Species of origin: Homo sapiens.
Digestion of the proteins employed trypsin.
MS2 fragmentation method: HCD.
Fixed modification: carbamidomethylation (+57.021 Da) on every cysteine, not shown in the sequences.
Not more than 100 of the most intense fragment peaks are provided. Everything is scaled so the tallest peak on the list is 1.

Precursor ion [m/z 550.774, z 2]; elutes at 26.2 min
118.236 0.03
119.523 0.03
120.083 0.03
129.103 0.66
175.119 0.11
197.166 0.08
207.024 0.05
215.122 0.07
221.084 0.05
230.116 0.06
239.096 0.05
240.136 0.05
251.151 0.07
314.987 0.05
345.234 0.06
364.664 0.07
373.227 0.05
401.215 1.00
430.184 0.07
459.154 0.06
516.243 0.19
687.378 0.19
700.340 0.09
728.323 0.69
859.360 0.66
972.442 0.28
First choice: KIMPDDPER
Confidence in the match: firm, 99%
Mods: none; Elemental formula: C46H77N13O16S; Monoisotopic mass: 1099.5332 Da
Peak identities: 175.119 is y(1) | 401.215 is y(3) | 516.243 is y(4) | 728.323 is y(6) | 364.664 is y(6)(2+) | 859.360 is y(7) | 430.184 is y(7)(2+) | 972.442 is y(8) | 373.227 is b(3) | 700.340 is b(6) | 345.234 is a(3) | 459.154 is int MPDD